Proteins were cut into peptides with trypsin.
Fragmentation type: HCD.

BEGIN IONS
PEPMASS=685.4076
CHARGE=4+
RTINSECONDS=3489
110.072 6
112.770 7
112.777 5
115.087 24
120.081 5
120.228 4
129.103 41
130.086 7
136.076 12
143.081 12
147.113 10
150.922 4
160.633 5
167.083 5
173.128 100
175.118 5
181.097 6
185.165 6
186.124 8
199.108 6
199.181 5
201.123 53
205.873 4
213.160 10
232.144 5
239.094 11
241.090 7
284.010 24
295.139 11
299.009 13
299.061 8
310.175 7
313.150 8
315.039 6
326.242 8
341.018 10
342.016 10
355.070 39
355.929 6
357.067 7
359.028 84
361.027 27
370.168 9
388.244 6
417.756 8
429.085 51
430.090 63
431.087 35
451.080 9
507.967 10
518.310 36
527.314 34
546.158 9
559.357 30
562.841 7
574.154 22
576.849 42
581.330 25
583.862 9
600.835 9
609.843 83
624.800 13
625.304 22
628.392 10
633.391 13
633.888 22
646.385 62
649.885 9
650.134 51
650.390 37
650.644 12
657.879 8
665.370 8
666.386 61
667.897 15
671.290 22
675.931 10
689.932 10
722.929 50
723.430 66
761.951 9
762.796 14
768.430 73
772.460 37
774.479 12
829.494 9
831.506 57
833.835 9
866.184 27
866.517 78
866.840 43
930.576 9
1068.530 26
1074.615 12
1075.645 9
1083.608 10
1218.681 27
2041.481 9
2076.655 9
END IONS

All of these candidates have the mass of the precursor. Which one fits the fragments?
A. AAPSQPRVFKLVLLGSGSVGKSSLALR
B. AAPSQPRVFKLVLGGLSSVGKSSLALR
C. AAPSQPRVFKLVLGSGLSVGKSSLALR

Option A: AAPSQPRVFKLVLLGSGSVGKSSLALR. Matched b and y ions by option: 16 for A, 13 for B and 12 for C.

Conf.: very high
Ions assigned: 175.118 y1 +R; 559.357 y5; 646.385 y6 +S; 774.479 y7 +K; 831.506 y8 +G; 930.576 y9 +V; 1074.615 y11 +GS; 581.330 y12++ +S; 1218.681 y13 +G; 609.843 y13++; 666.386 y14++ +L; 722.929 y15++ +L; 772.460 y16++ +V; 833.835 y24+++; 866.184 y25+++ +P; 649.885 y25++++; 143.081 b2 +AA; 600.835 y13-H2O++; 657.879 y14-NH3++; 115.087 a2; 295.139 int. PSQ-H2O; 313.150 int. PSQ; 326.242 int. LVL; 628.392 int. PRVFK; 665.370 int. PSQPRV; 120.081 imm(F); 723.430 y15++ isotope; 866.517 y25+++ isotope